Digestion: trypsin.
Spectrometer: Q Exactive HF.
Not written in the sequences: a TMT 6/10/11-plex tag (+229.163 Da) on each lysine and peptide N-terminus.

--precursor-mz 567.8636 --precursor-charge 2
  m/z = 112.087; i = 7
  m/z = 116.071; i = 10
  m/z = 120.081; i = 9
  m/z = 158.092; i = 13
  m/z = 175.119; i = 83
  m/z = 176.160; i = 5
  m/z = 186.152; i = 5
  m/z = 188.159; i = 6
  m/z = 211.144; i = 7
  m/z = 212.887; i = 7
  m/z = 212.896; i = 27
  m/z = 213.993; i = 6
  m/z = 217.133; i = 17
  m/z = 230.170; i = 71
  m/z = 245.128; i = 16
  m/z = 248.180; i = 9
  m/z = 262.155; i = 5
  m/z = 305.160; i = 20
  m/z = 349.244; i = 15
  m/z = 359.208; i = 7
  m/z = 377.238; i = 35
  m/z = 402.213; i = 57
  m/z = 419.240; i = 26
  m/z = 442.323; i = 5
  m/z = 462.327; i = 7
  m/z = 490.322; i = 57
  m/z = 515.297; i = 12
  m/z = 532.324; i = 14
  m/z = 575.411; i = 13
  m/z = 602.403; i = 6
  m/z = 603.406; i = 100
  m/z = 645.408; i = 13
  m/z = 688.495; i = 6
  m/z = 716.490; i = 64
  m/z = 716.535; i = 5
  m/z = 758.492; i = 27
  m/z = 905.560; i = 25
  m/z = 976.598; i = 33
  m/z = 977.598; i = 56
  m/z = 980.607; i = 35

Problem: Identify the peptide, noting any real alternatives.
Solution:
1. FLLLPFR [near certain]

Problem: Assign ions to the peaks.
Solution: {"imm(R-NH3)": 112.09, "imm(F)": 120.08, "y(1)-NH3": 158.09, "y(1)": 175.12, "internal LP": 211.14, "internal PF-CO": 217.13, "whole tag": 230.17, "internal PF": 245.13, "y(2)-NH3": 305.16, "a(1)": 349.24, "b(1)": 377.24, "y(3)-NH3": 402.21, "y(3)": 419.24, "a(2)": 462.33, "b(2)": 490.32, "y(4)-NH3": 515.30, "y(4)": 532.32, "a(3)": 575.41, "b(3)": 603.41, "y(5)": 645.41, "a(4)": 688.50, "b(4)": 716.49, "y(6)": 758.49}

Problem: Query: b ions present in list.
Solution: b1, b2, b3 and b4.

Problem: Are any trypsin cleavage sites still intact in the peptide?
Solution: No missed cleavages.

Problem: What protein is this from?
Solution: N-acylglucosamine 2-epimerase (RENBP, F7B0V7), residues 286 to 292.

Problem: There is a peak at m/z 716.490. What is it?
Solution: m/z 716.490 is labelled b(4), which refers to the first 4 residues (FLLL), charge 1+.